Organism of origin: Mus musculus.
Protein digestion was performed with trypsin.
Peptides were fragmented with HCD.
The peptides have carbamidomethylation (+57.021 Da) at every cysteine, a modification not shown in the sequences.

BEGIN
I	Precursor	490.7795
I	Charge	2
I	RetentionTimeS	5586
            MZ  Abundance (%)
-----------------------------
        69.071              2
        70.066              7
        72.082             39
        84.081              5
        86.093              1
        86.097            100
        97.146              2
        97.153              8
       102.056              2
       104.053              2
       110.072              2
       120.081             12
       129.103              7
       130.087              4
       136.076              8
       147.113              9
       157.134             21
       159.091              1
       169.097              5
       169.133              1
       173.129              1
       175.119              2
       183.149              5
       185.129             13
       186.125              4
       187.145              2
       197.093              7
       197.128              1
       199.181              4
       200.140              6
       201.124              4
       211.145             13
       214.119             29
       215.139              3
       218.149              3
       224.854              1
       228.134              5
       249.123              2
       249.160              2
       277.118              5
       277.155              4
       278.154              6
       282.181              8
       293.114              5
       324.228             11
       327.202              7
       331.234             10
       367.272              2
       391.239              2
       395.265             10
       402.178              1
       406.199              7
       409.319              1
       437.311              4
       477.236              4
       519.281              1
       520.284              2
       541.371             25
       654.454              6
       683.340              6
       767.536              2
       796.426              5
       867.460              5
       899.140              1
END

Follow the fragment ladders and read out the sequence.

Precursor m/z = 490.7795, charge = 2+, neutral mass = 979.544 Da.

y fragments, read from the C-terminus, starting with one water and one proton (19.018):
y1 147.113: +128.095 = K
y2 278.154: +131.041 = M
y3 391.239: +113.085 = L/I
y4 520.284: +129.045 = E
y5 683.340: +163.056 = Y
y6 796.426: +113.086 = L/I
y7 867.460: +71.034 = A
Interval from the last y ion to the full peptide (MH+): 113.09 = L/I

For the matched peptide, IALYELMK, the calculated mass is 979.541 Da. The masses do not tell L from I, so that choice is not read from the ladders.

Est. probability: 0.99
Peak identities:
147.113	y1
278.154	y2
391.239	y3
520.284	y4
683.340	y5
796.426	y6
867.460	y7
185.129	b2
129.103	y1-H2O
130.087	y1-NH3
157.134	a2
406.199	int(LYE)
477.236	int(ALYE)
519.281	int(LYEL)
84.081	K-NH3 immonium
86.097	L/I immonium
102.056	E immonium
104.053	M immonium
136.076	Y immonium